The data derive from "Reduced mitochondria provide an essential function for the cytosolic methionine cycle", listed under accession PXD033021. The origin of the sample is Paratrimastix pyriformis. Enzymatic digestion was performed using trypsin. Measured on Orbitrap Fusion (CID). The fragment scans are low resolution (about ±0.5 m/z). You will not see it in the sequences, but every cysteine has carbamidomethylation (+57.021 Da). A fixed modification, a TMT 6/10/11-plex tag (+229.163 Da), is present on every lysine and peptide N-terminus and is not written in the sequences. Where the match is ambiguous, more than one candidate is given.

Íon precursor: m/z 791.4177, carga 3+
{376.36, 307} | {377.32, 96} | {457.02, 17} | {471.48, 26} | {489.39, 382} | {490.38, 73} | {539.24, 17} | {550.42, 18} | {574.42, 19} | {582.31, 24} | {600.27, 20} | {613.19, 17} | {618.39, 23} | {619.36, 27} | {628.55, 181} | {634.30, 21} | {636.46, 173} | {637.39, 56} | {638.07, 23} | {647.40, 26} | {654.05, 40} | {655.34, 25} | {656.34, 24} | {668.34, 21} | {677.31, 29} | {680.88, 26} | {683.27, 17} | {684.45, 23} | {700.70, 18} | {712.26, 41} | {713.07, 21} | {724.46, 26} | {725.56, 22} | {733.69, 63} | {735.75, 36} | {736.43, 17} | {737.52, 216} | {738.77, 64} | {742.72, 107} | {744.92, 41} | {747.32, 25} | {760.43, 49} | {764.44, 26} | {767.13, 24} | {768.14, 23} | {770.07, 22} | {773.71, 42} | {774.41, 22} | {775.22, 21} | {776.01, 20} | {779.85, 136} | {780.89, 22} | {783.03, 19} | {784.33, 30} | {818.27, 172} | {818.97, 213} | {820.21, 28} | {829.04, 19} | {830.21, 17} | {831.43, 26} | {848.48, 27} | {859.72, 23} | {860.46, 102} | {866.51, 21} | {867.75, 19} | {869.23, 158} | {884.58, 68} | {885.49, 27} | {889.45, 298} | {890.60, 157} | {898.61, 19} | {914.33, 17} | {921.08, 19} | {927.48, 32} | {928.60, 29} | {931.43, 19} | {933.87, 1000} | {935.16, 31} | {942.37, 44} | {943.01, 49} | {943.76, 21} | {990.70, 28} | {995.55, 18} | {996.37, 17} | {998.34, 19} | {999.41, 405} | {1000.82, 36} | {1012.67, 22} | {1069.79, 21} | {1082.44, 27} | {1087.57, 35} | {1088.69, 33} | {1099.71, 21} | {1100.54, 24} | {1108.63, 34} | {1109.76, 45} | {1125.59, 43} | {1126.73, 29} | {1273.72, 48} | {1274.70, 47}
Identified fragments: y1 = 376.36; y2 = 489.39; y3 = 636.46; y4 = 737.52; y5 = 884.58; y6 = 1012.67; y7 = 1099.71; y10++ = 742.72; b3 = 647.40; b4 = 760.43; b5 = 889.45; b7 = 1087.57; b8 = 1273.72; b9++ = 680.88; b10++ = 744.92; b11++ = 818.27; b12++ = 869.23; b14++ = 999.41; b8-H2O++ = 628.55; b13-H2O++ = 933.87; y1 13C = 377.32; y5 13C = 885.49; b5 13C = 890.60; b8 13C = 1274.70
Rank 1: CQELEPTWSQFTFLK
Confidence: confident
Runners-up: nothing close
Molecular formula: C104[13C]8H168N22[15N]2O30S; Calculated monoisotopic mass: 2371.2288 Da; Explained intensity: 62%; Observed mass: 2371.231 Da; Residues the ladder does not order: C1-E3, P6-T7